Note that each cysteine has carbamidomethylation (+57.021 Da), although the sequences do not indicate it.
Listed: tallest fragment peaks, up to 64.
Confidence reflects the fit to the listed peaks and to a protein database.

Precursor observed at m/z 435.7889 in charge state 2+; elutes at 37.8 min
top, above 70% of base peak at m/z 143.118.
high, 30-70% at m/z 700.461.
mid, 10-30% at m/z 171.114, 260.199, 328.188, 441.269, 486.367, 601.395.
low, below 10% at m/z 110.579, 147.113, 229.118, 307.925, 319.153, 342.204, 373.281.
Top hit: GIVDILLK
Confidence in the match: secure, 99%
Modifications: none; Molecular formula: C41H75N9O11; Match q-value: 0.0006; Measured neutral mass: 869.563 Da; Order taken from the database: G1-I2
Fragment matches: 143.12 is a2; 147.11 is y1; 171.11 is b2; 229.12 is int. DI; 260.20 is y2; 328.19 is int. IVD; 342.20 is int. DIL; 373.28 is y3; 441.27 is int. IVDI; 486.37 is y4; 601.40 is y5; 700.46 is y6

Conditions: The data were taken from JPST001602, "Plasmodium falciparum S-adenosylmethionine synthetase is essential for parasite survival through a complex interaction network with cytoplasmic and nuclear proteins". Digested with trypsin. Peptides were fragmented with HCD.